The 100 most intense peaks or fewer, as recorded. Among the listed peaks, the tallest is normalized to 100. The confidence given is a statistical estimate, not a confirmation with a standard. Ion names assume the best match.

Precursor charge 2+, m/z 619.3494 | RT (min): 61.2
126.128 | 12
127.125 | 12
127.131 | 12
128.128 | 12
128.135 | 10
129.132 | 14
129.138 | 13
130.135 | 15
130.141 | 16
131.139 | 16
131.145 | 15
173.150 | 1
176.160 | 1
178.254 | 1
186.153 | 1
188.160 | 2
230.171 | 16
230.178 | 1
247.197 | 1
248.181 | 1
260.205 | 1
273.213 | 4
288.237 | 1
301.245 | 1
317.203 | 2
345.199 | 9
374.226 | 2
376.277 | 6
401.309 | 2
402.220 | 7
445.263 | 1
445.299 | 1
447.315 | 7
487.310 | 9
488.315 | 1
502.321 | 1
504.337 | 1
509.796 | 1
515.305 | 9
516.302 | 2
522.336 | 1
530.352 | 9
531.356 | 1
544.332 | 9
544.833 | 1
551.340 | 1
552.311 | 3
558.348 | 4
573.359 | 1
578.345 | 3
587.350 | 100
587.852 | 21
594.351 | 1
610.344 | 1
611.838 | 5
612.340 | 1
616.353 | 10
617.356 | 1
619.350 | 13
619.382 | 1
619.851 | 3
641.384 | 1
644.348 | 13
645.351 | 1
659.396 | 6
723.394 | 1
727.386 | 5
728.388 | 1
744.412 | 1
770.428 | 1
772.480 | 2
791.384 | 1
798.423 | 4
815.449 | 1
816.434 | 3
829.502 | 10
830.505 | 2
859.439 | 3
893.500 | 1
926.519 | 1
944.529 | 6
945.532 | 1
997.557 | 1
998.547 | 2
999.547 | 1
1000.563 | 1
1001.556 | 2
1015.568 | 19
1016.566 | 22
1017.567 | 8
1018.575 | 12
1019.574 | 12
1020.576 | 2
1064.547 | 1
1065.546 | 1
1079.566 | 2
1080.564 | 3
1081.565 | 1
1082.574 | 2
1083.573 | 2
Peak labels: y1 = 376.277, y2 = 447.315, y3 = 594.351, y4 = 723.394, y6 = 893.500, b1 = 345.199, b2 = 402.220, b3 = 515.305, b4 = 644.348, b5 = 791.384, y3-CH4SO = 530.352, y4-CH4SO = 659.396, y5-CH4SO = 772.480, y6-CH4SO = 829.502, b5-CH4SO = 727.386, b6-CH4SO = 798.423, a1 = 317.203, a2 = 374.226, a3 = 487.310, a4 = 616.353, precursor-CH4SO^2 = 587.350, precursor-H2O^2 = 610.344, precursor^2 = 619.350, cleaved tag = 230.171, reporter = 126.128, reporter = 127.125, reporter = 127.131, reporter = 128.128, reporter = 128.135, reporter = 129.132, reporter = 129.138, reporter = 130.135, reporter = 130.141, reporter = 131.139, reporter = 131.145, a3 iso1 = 488.315, y3-CH4SO iso1 = 531.356, precursor-CH4SO^2 iso1 = 587.852, a4 iso1 = 617.356, precursor^2 iso1 = 619.851, b4 iso1 = 645.351, b5-CH4SO iso1 = 728.388, y6-CH4SO iso1 = 830.505
Call: (tmt)-DGLEM(ox)AK(tmt) 0.99
Modifications: a TMT 6/10/11-plex tag on the N-terminus, oxidation on M5 and a TMT 6/10/11-plex tag on K7
Mass error: +4.3 ppm
Intensity explained: 71%
Bond coverage: 6 of 6
Measured neutral mass: 1236.684 Da

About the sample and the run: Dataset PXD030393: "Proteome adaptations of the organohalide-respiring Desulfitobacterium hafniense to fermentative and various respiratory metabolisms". Species: Desulfitobacterium hafniense DCB-2. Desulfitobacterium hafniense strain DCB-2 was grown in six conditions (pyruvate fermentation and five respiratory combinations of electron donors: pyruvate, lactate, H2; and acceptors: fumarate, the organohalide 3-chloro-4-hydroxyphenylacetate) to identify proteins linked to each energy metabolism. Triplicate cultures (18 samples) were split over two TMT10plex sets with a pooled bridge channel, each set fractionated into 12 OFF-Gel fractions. Conditions of this sample: strain: DCB-2; material: cells; extract: OFF-Gel peptide fraction; fraction: 01. Digested with trypsin. Which instrument and fragmentation? Orbitrap Fusion Lumos and HCD.